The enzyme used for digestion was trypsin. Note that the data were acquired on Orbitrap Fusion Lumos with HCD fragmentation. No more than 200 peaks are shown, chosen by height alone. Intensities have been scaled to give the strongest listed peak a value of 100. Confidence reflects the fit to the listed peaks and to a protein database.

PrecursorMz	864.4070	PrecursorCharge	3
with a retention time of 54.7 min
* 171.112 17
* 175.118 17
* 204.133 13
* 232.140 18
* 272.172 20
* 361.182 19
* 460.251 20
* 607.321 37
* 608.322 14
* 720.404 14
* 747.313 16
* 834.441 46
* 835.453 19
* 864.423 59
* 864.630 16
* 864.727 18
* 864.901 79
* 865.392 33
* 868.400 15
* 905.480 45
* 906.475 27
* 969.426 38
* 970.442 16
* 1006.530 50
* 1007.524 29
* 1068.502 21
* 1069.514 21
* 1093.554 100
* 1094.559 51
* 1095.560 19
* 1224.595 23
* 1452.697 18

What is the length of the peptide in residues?
25 amino acid residues.

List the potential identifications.
#1 M(ox)SDAGKYTVVAGGNMSTANLFVEGR, 90%

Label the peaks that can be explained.
m/z 175.118: y1
m/z 232.140: y2
m/z 361.182: y3
m/z 460.251: y4
m/z 607.321: y5
m/z 720.404: y6
m/z 834.441: y7
m/z 905.480: y8
m/z 1006.530: y9
m/z 1093.554: y10
m/z 1224.595: y11
m/z 1452.697: y14
m/z 969.426: b9
m/z 1068.502: b10
m/z 171.112: int. VA
m/z 608.322: y5 isotope
m/z 1007.524: y9 isotope
m/z 1069.514: b10 isotope
m/z 1094.559: y10 isotope
m/z 1095.560: y10 2nd isotope

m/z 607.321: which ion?
The ion y5 accounts for m/z 607.321: the last 5 residues (FVEGR), charge 1+.

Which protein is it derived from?
Titin (Ttn, A2ASS6), residues 3127 to 3151.

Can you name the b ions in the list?
b9 and b10.

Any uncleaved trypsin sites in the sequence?
Number missed: 1, directly after K6.